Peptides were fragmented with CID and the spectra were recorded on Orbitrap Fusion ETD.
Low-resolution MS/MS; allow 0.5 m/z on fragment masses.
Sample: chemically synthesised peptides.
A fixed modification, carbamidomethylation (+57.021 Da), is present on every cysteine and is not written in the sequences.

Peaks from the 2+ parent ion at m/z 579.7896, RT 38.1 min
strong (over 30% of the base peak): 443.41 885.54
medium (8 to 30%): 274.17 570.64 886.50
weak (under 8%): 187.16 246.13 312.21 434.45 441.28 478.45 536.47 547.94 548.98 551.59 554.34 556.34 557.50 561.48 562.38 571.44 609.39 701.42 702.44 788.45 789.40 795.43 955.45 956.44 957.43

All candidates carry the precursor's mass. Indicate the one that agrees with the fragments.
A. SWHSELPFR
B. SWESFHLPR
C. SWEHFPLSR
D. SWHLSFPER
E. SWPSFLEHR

Candidate E: SWPSFLEHR. Matched b and y ions stand at 4 for A, 4 for B, 4 for C, 5 for D and 9 for E.

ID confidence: near certain
Matched peaks: y7^2 (443.41), y7 (885.54), y7 isotope (886.50), parent-18^2 (570.64), b2 (274.17), a2 (246.13), y7-18^2 (434.45), y6 (788.45), y5 (701.42), y4 (554.34), y2 (312.21), y3 (441.28), y6 isotope (789.40), y5 isotope (702.44)